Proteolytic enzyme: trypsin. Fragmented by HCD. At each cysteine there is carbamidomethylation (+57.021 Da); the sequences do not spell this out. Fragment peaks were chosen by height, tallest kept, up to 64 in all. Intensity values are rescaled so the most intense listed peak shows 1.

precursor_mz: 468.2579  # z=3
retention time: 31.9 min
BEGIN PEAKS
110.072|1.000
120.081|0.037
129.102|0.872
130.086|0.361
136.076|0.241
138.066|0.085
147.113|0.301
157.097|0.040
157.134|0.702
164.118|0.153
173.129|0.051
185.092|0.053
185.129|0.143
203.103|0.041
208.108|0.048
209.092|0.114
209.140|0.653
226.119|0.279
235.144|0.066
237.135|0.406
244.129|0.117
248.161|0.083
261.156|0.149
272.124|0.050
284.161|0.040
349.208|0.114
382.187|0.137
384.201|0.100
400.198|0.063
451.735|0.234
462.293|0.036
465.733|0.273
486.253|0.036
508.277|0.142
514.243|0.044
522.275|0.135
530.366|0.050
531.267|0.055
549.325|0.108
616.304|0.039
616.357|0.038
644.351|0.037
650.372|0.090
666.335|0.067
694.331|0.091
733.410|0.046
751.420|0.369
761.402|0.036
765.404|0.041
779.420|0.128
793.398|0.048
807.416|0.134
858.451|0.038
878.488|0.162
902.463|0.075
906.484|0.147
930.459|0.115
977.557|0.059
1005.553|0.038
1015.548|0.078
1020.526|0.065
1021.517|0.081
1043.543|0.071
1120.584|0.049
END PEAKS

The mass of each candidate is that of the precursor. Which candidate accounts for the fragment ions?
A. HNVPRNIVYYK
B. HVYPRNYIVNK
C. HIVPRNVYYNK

Candidate B. Matched b and y ions stand at 1 for A, 9 for B and 2 for C.

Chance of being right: 99%
Explained peaks:
110.07: imm(H)
129.10: y1-H2O
130.09: y1-NH3
136.08: imm(Y)
147.11: y1
209.14: a2
237.14: b2
244.13: y2-NH3
261.16: y2
382.19: b3-H2O
384.20: b6++
400.20: b3
465.73: b7++
522.28: b8++
531.27: internal-YPRN
644.35: internal-PRNYI
902.46: a7
930.46: b7
1015.55: a8
1043.54: b8
Probable co-eluting peptide: AITTSLTTK, 2+, precursor 468.27. Ions: b2 185.13, y2 248.16, y3 349.21, y4 462.29, y5 549.33, y6 650.37, y7 751.42